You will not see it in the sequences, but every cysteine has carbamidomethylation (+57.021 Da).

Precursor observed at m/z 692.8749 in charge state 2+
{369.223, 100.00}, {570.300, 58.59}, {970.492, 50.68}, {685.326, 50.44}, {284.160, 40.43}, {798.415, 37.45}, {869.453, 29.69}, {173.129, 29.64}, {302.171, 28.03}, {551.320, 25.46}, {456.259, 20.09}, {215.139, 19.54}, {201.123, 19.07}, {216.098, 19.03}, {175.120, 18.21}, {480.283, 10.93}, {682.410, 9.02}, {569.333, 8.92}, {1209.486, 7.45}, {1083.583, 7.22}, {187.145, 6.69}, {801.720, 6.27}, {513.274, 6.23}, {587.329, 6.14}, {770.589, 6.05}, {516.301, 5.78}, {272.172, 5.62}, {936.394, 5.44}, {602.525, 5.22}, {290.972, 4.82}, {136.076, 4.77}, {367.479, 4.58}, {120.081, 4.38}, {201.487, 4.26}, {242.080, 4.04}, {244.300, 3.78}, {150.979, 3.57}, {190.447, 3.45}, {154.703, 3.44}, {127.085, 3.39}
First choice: SLTLTALDGGSPPR
ID confidence: very high, 99%
Mods: none
Calculated mass: 1383.7358 Da
Bond coverage: 12 of 13
Precursor neutral mass: 1383.735 Da
Peak labels:
- a2, 173.13
- y1, 175.12
- int. LT-CO, 187.15
- b2, 201.12
- int. LT, 215.14
- y2, 272.17
- b3-H2O, 284.16
- b3, 302.17
- y3, 369.22
- y4, 456.26
- y5, 513.27
- b5, 516.30
- b6-H2O, 569.33
- y6, 570.30
- b6, 587.33
- b7-H2O, 682.41
- y7, 685.33
- y8, 798.42
- y9, 869.45
- y10, 970.49
- y11, 1083.58

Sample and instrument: Origin (species): Homo sapiens. Fragmentation | HCD.